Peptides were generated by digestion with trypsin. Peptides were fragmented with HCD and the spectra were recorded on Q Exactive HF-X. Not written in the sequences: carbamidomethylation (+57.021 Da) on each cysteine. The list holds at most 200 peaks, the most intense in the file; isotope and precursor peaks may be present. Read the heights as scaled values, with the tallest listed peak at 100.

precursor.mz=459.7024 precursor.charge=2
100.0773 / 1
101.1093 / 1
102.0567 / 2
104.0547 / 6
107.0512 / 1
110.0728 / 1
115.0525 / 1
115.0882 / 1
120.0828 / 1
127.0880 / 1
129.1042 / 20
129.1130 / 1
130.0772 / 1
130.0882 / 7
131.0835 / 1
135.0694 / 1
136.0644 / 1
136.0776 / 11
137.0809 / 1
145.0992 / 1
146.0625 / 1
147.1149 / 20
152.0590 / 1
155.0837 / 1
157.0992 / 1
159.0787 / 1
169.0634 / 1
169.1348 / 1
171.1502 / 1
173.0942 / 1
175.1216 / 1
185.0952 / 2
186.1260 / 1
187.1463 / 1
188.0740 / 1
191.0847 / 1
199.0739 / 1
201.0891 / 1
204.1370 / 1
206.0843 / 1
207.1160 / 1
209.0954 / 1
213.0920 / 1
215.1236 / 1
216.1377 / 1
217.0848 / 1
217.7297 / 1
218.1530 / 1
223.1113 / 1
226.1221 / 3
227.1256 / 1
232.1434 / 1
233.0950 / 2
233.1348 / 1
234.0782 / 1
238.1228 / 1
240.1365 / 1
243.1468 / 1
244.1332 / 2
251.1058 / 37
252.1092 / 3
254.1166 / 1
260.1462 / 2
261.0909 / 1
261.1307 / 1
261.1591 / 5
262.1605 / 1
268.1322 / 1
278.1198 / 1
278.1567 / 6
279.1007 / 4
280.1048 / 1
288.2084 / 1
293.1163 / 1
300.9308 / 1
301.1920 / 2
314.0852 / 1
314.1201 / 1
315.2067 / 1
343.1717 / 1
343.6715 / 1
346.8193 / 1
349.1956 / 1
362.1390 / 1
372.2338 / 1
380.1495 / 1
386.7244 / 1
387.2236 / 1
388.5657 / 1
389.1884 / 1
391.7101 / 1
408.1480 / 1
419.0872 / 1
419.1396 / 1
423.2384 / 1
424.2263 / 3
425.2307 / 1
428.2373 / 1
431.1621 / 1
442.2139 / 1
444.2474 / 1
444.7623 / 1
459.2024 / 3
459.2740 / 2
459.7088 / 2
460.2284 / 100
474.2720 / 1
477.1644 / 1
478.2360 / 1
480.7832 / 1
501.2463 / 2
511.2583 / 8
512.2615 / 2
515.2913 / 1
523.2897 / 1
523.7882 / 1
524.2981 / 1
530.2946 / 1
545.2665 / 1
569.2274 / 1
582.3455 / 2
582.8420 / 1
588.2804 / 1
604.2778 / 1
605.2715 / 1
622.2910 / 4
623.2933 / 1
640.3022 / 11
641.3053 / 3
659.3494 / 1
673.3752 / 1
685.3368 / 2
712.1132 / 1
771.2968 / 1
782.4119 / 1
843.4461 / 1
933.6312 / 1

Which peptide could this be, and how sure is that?
DYESYNK - 98%

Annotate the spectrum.
101.11 immonium K | 102.06 immonium E | 129.10 y1-H2O | 130.09 y1-NH3 | 136.08 immonium Y | 137.08 immonium Y isotope | 147.11 y1 | 199.07 internal-ES-H2O | 217.08 internal-ES | 243.15 y2-H2O | 244.13 y2-NH3 | 251.11 a2 | 252.11 a2 isotope | 261.09 b2-H2O | 261.16 y2 | 262.16 y2 isotope | 278.12 internal-YN | 279.10 b2 | 280.10 b2 isotope | 293.12 internal-YE | 380.15 a3 | 408.15 b3 | 424.23 y3 | 425.23 y3 isotope | 477.16 b4-H2O | 511.26 y4 | 512.26 y4 isotope | 622.29 y5-H2O | 623.29 y5-H2O isotope | 640.30 y5 | 641.31 y5 isotope

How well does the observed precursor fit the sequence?
Expected m/z 459.6956; deviation +14.8 ppm.

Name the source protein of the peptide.
Cell cycle protein GpsB (gpsB, A0AAW8RD14, Carnobacterium divergens), residues 38 to 44 (other genes whose proteins hold it: 1).